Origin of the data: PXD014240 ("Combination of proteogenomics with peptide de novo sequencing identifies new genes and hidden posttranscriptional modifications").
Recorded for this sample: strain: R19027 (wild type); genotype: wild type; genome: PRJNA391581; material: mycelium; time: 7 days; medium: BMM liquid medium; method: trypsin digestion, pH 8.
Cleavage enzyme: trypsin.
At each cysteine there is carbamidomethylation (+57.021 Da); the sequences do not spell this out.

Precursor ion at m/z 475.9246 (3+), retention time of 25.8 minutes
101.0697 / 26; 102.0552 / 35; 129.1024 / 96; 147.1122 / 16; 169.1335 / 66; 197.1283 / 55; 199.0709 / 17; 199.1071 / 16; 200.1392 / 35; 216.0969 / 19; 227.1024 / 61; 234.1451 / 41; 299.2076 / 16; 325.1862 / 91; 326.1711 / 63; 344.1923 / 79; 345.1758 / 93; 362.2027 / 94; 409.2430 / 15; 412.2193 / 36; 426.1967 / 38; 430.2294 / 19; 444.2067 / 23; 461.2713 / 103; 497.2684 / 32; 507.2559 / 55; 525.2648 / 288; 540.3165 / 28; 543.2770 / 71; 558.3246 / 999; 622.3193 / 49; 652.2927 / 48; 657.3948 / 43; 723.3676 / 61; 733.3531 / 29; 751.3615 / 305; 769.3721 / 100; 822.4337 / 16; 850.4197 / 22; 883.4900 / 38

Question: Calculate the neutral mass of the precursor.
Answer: 1424.752 Da, obtained as 3 × (m/z − 1.00728).

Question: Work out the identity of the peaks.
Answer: {"147.1122": "y1+ +K", "234.1451": "y2+ +S", "362.2027": "y3+ +Q", "461.2713": "y4+ +V", "558.3246": "y5+ +P", "657.3948": "y6+ +V", "883.4900": "y8+ +PE", "444.2067": "b4+", "543.2770": "b5+ +V", "769.3721": "b7+ +PE", "129.1024": "y1-H2O+", "344.1923": "y3-H2O+", "345.1758": "y3-NH3+", "540.3165": "y5-H2O+", "426.1967": "b4-H2O+", "525.2648": "b5-H2O+", "622.3193": "b6-H2O+", "751.3615": "b7-H2O+", "102.0552": "a1+", "169.1335": "VP-CO internal", "197.1283": "VP internal", "199.1071": "PE-CO internal", "200.1392": "AK internal", "216.0969": "QS internal", "227.1024": "PE internal", "299.2076": "AKV internal", "325.1862": "PVQ internal", "326.1711": "VPE internal", "412.2193": "PVQS internal", "101.0697": "imm Q"}

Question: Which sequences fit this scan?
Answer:
1) EDAKVPEVPVQSK (confidence 99%)